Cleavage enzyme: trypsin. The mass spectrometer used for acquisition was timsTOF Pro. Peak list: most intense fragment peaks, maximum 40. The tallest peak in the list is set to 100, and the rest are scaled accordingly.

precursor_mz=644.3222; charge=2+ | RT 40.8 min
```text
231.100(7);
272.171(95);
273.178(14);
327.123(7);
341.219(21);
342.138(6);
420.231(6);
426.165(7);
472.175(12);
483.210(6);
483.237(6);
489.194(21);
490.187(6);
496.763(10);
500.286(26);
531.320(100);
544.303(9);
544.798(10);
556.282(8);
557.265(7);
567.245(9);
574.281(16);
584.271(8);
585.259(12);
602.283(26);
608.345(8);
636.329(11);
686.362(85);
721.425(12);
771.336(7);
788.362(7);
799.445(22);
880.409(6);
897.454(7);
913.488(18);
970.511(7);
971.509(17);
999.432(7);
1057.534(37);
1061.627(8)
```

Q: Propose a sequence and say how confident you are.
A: TESGNIWLDPR (99%)

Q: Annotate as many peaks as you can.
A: 272.171 = y2 | 500.286 = y4 | 686.362 = y5 | 799.445 = y6 | 913.488 = y7 | 970.511 = y8 | 1057.534 = y9 | 231.100 = b2 | 489.194 = b5 | 602.283 = b6 | 788.362 = b7 | 584.271 = b6-H2O | 771.336 = b7-NH3 | 574.281 = a6

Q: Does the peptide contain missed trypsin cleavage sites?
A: Count: 0.

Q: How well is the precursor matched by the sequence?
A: Compared with the calculated m/z (644.3200), the error amounts to +3.4 ppm.

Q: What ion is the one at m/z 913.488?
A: At m/z 913.488 the ion is y7, which denotes the last 7 residues (NIWLDPR), charge 1+.